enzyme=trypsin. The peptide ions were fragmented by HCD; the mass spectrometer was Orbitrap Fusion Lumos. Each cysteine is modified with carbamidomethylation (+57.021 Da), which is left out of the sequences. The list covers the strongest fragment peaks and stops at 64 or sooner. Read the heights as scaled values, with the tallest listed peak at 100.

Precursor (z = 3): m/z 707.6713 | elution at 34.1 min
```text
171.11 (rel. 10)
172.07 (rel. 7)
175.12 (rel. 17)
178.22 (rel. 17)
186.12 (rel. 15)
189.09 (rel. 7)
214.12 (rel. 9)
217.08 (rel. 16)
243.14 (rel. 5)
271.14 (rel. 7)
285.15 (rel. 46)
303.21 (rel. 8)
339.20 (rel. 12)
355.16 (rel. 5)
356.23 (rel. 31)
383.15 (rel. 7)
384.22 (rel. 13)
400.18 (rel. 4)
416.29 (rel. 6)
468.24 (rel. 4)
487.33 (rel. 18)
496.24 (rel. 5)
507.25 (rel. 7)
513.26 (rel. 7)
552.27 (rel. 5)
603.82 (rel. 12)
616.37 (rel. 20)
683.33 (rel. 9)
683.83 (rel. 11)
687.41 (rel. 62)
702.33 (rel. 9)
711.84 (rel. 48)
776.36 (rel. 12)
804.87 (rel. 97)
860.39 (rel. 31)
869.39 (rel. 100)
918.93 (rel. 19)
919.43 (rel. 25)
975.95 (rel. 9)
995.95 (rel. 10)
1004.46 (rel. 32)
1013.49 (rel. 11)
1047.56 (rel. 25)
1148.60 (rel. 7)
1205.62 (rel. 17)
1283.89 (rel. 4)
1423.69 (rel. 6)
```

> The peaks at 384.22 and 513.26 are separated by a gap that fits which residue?
The gap equals 129.04 and corresponds to glutamate (E), which has a residue mass of 129.04.

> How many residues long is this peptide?
The peptide is 20 residues long.

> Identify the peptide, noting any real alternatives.
IGNVEGEGCGTCSIAEALKR (0.99)

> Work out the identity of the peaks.
- 175.12: y1 +R
- 303.21: y2 +K
- 416.29: y3 +L
- 487.33: y4 +A
- 616.37: y5 +E
- 687.41: y6 +A
- 1047.56: y9 +CSI
- 1148.60: y10 +T
- 1205.62: y11 +G
- 683.33: y12^2 +C
- 711.84: y13^2 +G
- 776.36: y14^2 +E
- 804.87: y15^2 +G
- 869.39: y16^2 +E
- 918.93: y17^2 +V
- 975.95: y18^2 +N
- 1004.46: y19^2 +G
- 171.11: b2 +IG
- 285.15: b3 +N
- 384.22: b4 +V
- 513.26: b5 +E
- 860.39: y16-H2O^2
- 995.95: y19-NH3^2
- 496.24: b5-NH3
- 552.27: b6-H2O
- 356.23: a4
- 172.07: int(GN)
- 186.12: int(NV-CO)
- 214.12: int(NV)
- 271.14: int(GNV)
- 400.18: int(GNVE)
- 683.83: y12^2 13C
- 919.43: y17^2 13C

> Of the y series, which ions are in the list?
y1, y2, y3, y4, y5, y6, y9, y10, y11, y12, y13, y14, y15, y16, y17, y18 and y19.